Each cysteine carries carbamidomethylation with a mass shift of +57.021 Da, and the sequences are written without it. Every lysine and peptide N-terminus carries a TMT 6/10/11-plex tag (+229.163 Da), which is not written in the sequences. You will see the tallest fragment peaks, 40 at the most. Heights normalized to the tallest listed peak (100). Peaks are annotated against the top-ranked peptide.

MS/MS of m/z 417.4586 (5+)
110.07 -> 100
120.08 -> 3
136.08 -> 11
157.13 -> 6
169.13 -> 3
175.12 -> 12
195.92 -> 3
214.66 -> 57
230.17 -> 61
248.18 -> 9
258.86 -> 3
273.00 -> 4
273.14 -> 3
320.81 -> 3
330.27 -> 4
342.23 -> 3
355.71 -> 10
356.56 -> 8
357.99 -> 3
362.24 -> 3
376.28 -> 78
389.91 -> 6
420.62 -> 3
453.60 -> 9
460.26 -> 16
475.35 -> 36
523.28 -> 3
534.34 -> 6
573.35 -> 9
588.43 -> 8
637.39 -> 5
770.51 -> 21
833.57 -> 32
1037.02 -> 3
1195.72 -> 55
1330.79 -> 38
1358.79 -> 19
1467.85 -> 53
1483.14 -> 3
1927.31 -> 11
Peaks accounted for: 376.28 y1 +K; 475.35 y2 +V; 588.43 y3 +L; 460.26 b2 +ET; 573.35 b3 +L; 355.71 b4^2 +H; 534.34 b5^2 +K; 356.56 b5^3; 1195.72 b6 +Q; 1358.79 b7 +Y; 453.60 b7^3; 1330.79 a7; 110.07 H immonium; 136.08 Y immonium; 230.17 whole tag
Rank 1: ETLHKQYHLVK
ID confidence: 0.99
Mods: only the fixed ones; Elemental formula: C88[13C]12H162N21[15N]3O23; Calculated monoisotopic mass: 2082.2558 Da; Precursor mass error: +0.4 ppm; Matched intensity: 64%; Taxon: Homo sapiens; Measured neutral mass: 2082.257 Da; Residues whose order the peaks leave open: E1-T2

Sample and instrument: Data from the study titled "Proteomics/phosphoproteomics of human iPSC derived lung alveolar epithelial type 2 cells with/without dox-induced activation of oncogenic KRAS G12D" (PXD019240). Species of origin: Homo sapiens. Sample details: strain: iPSC line with NKX2-1 GFP and SFTPC tdTomato reporters; material: iPSC-derived alveolar epithelial type 2 cells; genotype: doxycycline-inducible KRAS G12D in AAVS1; extract: whole proteome; tmt mix: doxycycline vs vehicle. Proteins were digested with trypsin. For these measurements the instrument was Q Exactive HF-X. Processing: isotope clusters collapsed and converted to charge 1; other peaks left as measured.